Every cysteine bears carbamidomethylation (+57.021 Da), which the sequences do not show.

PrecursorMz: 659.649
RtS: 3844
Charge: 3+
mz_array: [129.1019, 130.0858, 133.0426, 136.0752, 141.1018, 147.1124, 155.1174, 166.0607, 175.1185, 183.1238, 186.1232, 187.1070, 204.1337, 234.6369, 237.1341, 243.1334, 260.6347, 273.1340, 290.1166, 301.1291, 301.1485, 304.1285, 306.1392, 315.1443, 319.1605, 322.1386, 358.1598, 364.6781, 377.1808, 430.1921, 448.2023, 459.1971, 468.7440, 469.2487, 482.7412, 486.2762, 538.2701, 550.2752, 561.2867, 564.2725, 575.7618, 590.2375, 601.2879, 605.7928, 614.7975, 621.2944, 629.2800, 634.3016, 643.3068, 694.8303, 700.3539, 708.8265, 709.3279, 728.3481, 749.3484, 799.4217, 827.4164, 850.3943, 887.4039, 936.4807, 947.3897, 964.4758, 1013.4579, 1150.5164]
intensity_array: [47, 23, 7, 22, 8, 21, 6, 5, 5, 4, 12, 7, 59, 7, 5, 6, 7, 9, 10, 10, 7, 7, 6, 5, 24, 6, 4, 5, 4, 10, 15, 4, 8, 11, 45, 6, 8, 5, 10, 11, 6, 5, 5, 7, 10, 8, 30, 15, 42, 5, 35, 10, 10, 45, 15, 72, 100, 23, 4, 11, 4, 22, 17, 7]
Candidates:
1) (+26)-RGQTCVVHYTGMLEDGK: 65%
Fragment assignments: 129.10 -> y1-H2O; 130.09 -> y1-NH3; 133.04 -> immonium C(cam); 136.08 -> immonium Y; 147.11 -> y1; 183.12 -> b1; 186.12 -> y2-H2O; 187.11 -> y2-NH3; 204.13 -> y2; 237.13 -> internal VH; 243.13 -> internal LE; 273.13 -> internal HY-CO; 290.12 -> internal TGM; 301.13 -> internal HY; 301.15 -> y3-H2O; 304.13 -> internal YTG-H2O; 306.14 -> b5-H2O++; 315.14 -> b5++; 319.16 -> y3; 322.14 -> internal YTG; 358.16 -> internal LED; 364.68 -> b6++; 430.19 -> y4-H2O; 448.20 -> y4; 459.20 -> internal HYTG; 469.25 -> b4; 482.74 -> b8++; 561.29 -> y5; 564.27 -> b9++; 575.76 -> y10++; 601.29 -> a5; 605.79 -> b10-H2O++; 614.80 -> b10++; 629.28 -> b5; 634.30 -> b11-H2O++; 643.31 -> b11++; 700.35 -> a6; 708.83 -> b12++; 709.33 -> b12++ M+1; 728.35 -> b6; 749.35 -> y7; 799.42 -> a7; 827.42 -> b7; 850.39 -> y8; 887.40 -> b15++; 936.48 -> a8; 964.48 -> b8; 1013.46 -> y9; 1150.52 -> y10

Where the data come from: Taxon: Homo sapiens. Conditions of this sample: strain: OCI-AML5; material: cells. Protein digestion was performed with trypsin. Recorded with HCD fragmentation (instrument: Q Exactive HF).